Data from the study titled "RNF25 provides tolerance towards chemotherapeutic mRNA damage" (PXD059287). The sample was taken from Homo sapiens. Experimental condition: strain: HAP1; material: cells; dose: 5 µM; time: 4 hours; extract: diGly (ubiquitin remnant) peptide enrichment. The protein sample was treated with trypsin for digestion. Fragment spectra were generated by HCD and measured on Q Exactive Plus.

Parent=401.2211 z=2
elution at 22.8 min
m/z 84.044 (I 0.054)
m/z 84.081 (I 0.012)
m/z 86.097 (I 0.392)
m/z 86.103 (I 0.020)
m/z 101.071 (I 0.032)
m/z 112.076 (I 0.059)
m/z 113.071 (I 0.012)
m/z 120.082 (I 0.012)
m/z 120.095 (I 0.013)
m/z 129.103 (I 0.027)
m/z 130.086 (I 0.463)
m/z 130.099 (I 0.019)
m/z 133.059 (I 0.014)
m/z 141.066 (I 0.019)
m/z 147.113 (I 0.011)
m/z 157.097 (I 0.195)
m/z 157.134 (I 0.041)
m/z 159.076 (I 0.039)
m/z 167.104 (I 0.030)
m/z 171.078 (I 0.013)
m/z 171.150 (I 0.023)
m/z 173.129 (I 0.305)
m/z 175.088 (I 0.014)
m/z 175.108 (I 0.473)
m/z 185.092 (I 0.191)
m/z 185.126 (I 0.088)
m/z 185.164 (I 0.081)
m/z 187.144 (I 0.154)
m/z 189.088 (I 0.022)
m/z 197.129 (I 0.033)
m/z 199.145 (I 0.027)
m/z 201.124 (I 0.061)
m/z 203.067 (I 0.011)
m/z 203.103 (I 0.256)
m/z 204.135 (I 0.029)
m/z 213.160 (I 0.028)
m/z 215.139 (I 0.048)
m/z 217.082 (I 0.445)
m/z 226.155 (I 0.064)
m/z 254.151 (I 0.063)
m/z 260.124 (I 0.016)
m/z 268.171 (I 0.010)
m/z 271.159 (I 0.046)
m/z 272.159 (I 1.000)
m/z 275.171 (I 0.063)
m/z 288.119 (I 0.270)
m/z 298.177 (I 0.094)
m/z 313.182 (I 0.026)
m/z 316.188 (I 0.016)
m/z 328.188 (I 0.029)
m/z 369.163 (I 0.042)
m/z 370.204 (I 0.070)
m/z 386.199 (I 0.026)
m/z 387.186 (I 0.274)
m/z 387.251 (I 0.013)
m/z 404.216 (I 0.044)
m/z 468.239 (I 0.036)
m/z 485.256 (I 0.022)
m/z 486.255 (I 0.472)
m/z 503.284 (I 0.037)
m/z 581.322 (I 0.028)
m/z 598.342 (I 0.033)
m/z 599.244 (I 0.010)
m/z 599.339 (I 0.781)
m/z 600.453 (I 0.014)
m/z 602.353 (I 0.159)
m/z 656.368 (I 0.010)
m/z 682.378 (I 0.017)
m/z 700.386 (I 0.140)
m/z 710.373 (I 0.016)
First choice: TTLVDSR[Label:13C(6)15N(4)], probability 0.99
Theoretical neutral mass: 800.4268 Da | Error: +1.1 ppm | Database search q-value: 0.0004 | Protein match: Nucleoporin SEH1 (SEH1L, Q96EE3) | Location: 107-113 | Taxon: Homo sapiens | Measured neutral mass: 800.428 Da | Residues the ladder does not order: none
What each peak is: 272.159 y2 | 599.339 y5 | 175.108 a2 | 486.255 y4 | 86.097 immonium L/I | 387.186 y3 | 203.103 b2 | 185.092 b2-H2O | 187.144 int. TL-CO | 700.386 y6 | 298.177 b3-H2O | 185.126 y1 | 185.164 int. LV-CO | 254.151 y2-H2O | 215.139 int. TL | 197.129 int. TL-H2O | 328.188 int. LVD | 213.160 int. LV | 682.378 y6-H2O | 316.188 b3 | 203.067 int. DS